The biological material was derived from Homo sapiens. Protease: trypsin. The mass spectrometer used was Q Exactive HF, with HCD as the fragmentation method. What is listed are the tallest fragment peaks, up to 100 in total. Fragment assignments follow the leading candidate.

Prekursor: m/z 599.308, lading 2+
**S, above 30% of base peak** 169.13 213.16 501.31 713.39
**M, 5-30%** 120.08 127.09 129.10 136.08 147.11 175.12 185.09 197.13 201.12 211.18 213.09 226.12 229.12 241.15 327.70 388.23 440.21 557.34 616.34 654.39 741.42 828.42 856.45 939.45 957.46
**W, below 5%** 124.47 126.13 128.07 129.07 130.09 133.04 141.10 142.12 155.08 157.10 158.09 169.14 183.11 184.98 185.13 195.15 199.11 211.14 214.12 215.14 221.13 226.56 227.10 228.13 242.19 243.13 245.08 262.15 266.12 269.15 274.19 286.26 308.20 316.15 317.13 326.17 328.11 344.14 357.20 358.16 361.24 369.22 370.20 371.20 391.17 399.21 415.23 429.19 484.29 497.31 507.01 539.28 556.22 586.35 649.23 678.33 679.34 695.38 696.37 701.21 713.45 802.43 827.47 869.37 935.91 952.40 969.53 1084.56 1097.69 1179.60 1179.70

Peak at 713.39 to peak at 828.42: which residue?
With a residue mass of 115.03, aspartate (D) matches the gap of 115.03.

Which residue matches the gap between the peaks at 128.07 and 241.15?
The gap comes to 113.08. The residue that fits is leucine or isoleucine (L/I), residue mass 113.08.

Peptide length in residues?
A total of 10 residues.

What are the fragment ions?
128.07 (b1), 158.09 (y1-17), 175.12 (y1), 185.09 (int DP-28), 201.12 (int DL-28), 213.09 (int DP), 213.16 (a2), 214.12 (int NV), 215.14 (int LE-28), 228.13 (int LN), 229.12 (int DL), 241.15 (b2), 243.13 (int LE), 245.08 (int ED), 274.19 (y2), 326.17 (int PDL), 328.11 (int DPD), 357.20 (y6(2+)), 358.16 (int LED), 370.20 (b3), 371.20 (y3-17), 388.23 (y3), 440.21 (int PDLN), 484.29 (y4-17), 501.31 (y4), 539.28 (int PDLNV), 616.34 (y5), 695.38 (y6-18), 696.37 (y6-17), 713.39 (y6), 828.42 (y7), 939.45 (y8-18), 957.46 (y8)

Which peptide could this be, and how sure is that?
- (+26)-TLEDPDLNVR	high, 90%

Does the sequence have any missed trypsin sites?
None.